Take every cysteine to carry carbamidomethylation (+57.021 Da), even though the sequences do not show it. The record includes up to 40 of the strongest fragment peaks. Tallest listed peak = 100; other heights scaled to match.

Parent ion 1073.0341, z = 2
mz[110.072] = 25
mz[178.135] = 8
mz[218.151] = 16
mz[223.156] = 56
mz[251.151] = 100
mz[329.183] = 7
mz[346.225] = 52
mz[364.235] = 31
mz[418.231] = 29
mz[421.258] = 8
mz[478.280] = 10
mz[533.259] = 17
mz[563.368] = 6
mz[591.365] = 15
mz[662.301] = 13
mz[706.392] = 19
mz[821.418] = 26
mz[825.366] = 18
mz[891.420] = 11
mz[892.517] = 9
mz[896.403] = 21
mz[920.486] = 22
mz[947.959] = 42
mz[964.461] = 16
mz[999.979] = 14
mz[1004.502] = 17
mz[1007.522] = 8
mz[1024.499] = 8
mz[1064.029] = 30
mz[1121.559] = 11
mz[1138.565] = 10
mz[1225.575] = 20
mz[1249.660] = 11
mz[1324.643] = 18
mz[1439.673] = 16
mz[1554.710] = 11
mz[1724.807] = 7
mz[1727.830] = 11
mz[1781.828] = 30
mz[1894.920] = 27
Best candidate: HLIGGLDDVSNKAYEDAEAK (99%)
Mods: none | Monoisotopic mass: 2144.0386 Da | Precursor error: +7.0 ppm | Bond coverage: 18 of 19 | From protein: cGMP-dependent protein kinase 1 (PRKG1, Q13976) | Neutral mass: 2144.054 Da
What each peak is: 218.151 -> y2, 418.231 -> y4, 533.259 -> y5, 662.301 -> y6, 825.366 -> y7, 896.403 -> y8, 1024.499 -> y9, 1225.575 -> y11, 1324.643 -> y12, 1439.673 -> y13, 1554.710 -> y14, 1724.807 -> y16, 1781.828 -> y17, 891.420 -> y17^2+, 1894.920 -> y18, 947.959 -> y18^2+, 1004.502 -> y19^2+, 251.151 -> b2, 364.235 -> b3, 421.258 -> b4, 478.280 -> b5, 591.365 -> b6, 706.392 -> b7, 821.418 -> b8, 920.486 -> b9, 1007.522 -> b10, 1121.559 -> b11, 1249.660 -> b12, 1727.830 -> b16, 964.461 -> b18^2+, 999.979 -> b19^2+, 329.183 -> y3-18, 346.225 -> b3-18, 223.156 -> a2, 563.368 -> a6, 1064.029 -> precursor-18^2+, 110.072 -> H immonium

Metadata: Species: Homo sapiens. The protease here was trypsin. Fragment ions were generated by HCD.